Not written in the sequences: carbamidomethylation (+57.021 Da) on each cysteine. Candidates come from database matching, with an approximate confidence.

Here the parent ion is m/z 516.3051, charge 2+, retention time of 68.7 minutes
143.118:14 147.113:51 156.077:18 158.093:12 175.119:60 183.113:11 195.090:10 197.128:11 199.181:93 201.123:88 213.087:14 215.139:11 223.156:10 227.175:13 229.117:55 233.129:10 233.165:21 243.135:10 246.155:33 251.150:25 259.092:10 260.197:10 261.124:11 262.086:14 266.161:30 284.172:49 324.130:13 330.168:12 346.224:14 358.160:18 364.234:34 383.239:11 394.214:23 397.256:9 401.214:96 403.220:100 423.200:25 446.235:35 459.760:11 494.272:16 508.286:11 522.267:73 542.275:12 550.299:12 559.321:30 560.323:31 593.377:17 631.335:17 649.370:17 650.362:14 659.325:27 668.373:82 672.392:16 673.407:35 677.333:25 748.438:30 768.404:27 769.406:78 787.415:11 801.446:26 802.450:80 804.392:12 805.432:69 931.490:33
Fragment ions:
  147.11 y1
  284.17 y2
  383.24 y3
  668.37 y6
  805.43 y7
  403.22 y7²⁺
  459.76 y8²⁺
  227.18 b2
  364.23 b3
  550.30 b5
  649.37 b6
  748.44 b7
  266.16 y2-H2O
  650.36 y6-H2O
  787.42 y7-H2O
  394.21 y7-H2O²⁺
  346.22 b3-H2O
  199.18 a2
  324.13 internal HGE
  423.20 internal HGEV
Proposed peptide: LIHGEVVHK
Assignment confidence: 99%
PTMs: none
Formula: C47H78N14O12
Precursor error: +3.2 ppm
Share of listed intensity explained: 37%
Bonds covered: 7 of 8
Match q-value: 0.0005
Protein's organism: Rattus norvegicus
Peptide ends: one end was not made by the enzyme

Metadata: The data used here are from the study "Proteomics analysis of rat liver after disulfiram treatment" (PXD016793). Material from Rattus norvegicus was analysed. Sample conditions: strain: Sprague-Dawley; material: liver; treatment: disulfiram; dose: 100 mg/kg body weight; medium: standard diet; time: 12 weeks. Protease: trypsin. These are HCD spectra acquired on Q Exactive.